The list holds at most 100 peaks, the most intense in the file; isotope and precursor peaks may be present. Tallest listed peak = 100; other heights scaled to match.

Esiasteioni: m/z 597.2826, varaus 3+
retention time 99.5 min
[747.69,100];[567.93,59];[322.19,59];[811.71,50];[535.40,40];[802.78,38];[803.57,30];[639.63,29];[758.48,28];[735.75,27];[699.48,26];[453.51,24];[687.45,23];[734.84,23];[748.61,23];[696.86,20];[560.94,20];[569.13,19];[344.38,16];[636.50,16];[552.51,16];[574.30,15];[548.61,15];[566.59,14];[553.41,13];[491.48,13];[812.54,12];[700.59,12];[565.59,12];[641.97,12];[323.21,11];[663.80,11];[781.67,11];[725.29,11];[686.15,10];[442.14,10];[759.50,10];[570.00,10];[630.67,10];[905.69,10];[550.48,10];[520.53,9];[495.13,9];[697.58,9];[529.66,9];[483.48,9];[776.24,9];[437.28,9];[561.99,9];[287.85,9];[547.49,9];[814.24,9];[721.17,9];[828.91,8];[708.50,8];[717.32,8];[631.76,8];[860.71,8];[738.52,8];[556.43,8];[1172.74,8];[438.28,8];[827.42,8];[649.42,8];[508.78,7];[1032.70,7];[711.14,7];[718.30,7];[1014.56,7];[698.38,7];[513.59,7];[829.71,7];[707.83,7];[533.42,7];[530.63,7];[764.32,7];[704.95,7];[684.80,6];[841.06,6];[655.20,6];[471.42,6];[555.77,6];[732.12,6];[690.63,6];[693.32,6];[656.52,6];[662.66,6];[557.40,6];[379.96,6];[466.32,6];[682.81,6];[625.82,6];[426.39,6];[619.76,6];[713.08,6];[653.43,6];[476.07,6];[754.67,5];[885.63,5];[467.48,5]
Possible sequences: {"APQTDEGWFALHDFR": 0.99}
Elemental formula: C82H112N22O24
Error: +2.2 ppm
Explained intensity: 35%
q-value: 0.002
Measured neutral mass: 1788.826 Da
Residues the ladder does not order: A1-P2, E6-G7, F14-R15
Identified fragments: 287.85 y4 2+, 322.19 y2, 344.38 y5 2+, 437.28 y3, 453.51 y7 2+, 552.51 b10 2+, 574.30 y4, 639.63 y10 2+, 687.45 y5, 696.86 y11 2+, 699.48 b7, 700.59 b7 13C, 734.84 b13 2+, 747.69 y12 2+, 758.48 y6, 759.50 y6 13C, 811.71 y13 2+

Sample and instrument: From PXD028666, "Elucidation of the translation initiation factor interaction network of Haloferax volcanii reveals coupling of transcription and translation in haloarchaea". The biological source of the sample is Haloferax volcanii. Recorded for this sample: material: cytoplasmic extract, nickel affinity eluate; extract: His6-tag co-affinity isolation, tryptic digest. Cleaved with trypsin. Instrument used: LTQ Orbitrap Velos. Fragmentation used: CID. The fragment scans are low resolution (about ±0.5 m/z).